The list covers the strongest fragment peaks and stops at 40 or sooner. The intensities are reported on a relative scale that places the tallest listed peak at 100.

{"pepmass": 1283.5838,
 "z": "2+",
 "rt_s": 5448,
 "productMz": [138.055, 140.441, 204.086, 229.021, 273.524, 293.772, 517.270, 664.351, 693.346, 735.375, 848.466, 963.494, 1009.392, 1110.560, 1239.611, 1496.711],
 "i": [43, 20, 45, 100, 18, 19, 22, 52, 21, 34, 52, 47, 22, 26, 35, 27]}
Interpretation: KLC[Carbamidomethyl]YVALDFEQEM[Oxidation]ATAASSSSLE
Estimated confidence: 0.90
Mods: carbamidomethylation on C3 and oxidation on M13
Monoisotopic mass: 2565.1615 Da
Explained intensity: 47%
Bond coverage: 7 of 22
Stretches of unproven order: K1-V5, Q11-E12, M13-E23
Peak labels:
| m/z | ion |
|---|---|
| 664.35 | b5 |
| 848.47 | b7 |
| 963.49 | b8 |
| 1239.61 | b10 |
| 735.38 | b6 |
| 1496.71 | b12 |
| 1110.56 | b9 |

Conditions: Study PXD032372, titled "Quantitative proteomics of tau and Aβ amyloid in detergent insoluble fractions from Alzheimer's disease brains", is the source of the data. The sample originates from Homo sapiens. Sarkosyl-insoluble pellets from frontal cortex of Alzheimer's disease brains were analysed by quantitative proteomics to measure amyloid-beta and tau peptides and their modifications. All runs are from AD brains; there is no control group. Sample details: material: frontal cortex; clinical group: Alzheimer's disease. Digestion of the proteins employed Lys-N. Peptides were fragmented with HCD and the spectra were recorded on Orbitrap Eclipse.